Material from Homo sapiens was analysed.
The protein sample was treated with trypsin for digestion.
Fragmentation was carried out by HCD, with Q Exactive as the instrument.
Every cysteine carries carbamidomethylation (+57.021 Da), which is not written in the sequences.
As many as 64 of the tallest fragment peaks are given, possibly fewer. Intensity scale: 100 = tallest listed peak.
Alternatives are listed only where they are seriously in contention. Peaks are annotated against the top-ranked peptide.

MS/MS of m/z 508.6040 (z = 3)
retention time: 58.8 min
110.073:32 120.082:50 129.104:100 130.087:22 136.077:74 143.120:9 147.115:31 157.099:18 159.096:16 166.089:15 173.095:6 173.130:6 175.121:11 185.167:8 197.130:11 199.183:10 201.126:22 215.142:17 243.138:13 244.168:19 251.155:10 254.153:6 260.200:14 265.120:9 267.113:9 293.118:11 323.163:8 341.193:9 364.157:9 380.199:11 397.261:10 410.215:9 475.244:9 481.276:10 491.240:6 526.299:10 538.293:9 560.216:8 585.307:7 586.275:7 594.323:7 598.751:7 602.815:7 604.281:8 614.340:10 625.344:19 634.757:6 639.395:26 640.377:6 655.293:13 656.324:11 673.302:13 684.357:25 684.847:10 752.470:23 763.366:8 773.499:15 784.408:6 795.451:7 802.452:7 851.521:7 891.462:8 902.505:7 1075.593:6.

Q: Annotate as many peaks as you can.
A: 147.115 [y1 +K], 260.200 [y2 +L], 763.366 [y6], 891.462 [y7 +K], 1075.593 [y9 +AL], 538.293 [y9 2+], 602.815 [y10 2+ +E], 684.357 [y11 2+ +Y], 157.099 [b2 +GV], 130.087 [y1-NH3], 129.104 [a2], 364.157 [internal YEA], 136.077 [Imm-Y], 159.096 [Imm-W]

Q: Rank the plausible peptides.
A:
1. GVYEALKDDSWLK: 99%

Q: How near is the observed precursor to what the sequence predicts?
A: Taking 508.5962 as the calculated m/z, the error equals +15.3 ppm.